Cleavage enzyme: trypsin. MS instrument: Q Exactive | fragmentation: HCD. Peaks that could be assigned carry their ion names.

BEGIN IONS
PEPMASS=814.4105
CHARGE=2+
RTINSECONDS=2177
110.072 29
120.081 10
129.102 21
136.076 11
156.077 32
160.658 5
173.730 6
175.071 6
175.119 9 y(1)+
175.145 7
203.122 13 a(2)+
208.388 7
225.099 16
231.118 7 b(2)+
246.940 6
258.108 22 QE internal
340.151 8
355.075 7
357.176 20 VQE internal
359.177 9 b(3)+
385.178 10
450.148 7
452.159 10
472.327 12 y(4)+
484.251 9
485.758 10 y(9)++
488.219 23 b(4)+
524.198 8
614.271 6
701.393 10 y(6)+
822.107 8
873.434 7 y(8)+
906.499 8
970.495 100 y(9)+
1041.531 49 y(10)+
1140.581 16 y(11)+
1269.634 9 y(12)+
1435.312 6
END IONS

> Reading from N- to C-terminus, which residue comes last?
Arginine (R)

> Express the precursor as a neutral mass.
It is 1626.806 Da, since (m/z − 1.00728) × 2 gives that value.

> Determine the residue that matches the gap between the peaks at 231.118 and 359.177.
The peaks are 128.059 apart, matching glutamine (Q) with residue mass 128.059.

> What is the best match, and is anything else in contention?
MVQEVAPGDNDLLAR
Est. probability: 99%

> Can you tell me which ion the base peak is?
The signal at m/z 970.495 corresponds to y(9)+, namely the last 9 residues (PGDNDLLAR), charge 1+.

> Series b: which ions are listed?
b2, b3 and b4.

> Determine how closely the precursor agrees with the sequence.
From the calculated m/z, 814.4091, an error of +1.8 ppm follows.

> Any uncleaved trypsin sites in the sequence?
Count: 0.